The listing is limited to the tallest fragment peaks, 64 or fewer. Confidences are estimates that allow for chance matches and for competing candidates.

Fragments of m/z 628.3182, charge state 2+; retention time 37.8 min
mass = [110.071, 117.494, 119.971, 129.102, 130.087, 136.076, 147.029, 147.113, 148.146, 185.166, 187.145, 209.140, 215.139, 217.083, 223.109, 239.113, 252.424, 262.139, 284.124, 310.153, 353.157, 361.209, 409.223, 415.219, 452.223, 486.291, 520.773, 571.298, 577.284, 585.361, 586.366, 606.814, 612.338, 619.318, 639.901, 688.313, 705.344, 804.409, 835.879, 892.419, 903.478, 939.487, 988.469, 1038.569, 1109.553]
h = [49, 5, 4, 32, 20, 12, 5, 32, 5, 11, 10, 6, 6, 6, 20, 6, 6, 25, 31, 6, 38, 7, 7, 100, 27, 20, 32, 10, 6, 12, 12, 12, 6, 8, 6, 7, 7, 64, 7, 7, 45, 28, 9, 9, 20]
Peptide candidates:
* (+43.01)-ATHVVQSEVDK	firm
PTMs: carbamylation on the N-terminus | Formula: C52H86N16O20 | Calculated monoisotopic mass: 1254.6204 Da | Intensity explained: 52% | From protein: ELMO domain-containing protein 2 (ELMOD2, Q8IZ81) | Position in protein: 62-72
Fragment ions: 804.41: y7, 110.07: Imm-H, 903.48: y8, 353.16: b3, 147.11: y1, 129.10: y1-H2O, 520.77: y9^2+, 452.22: b4, 262.14: y2, 130.09: y1-NH3, 571.30: y10^2+, 619.32: parent-H2O^2+, 361.21: y3, 688.31: y6-NH3, 705.34: y6, 217.08: SE internal, 577.28: y5, 239.11: TH internal

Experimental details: Biological source: Homo sapiens. Conditions of this sample: strain: U2OS; extract: His10-SUMO-2 conjugate purification (denaturing). Digestion: trypsin. How were the ions fragmented? By HCD.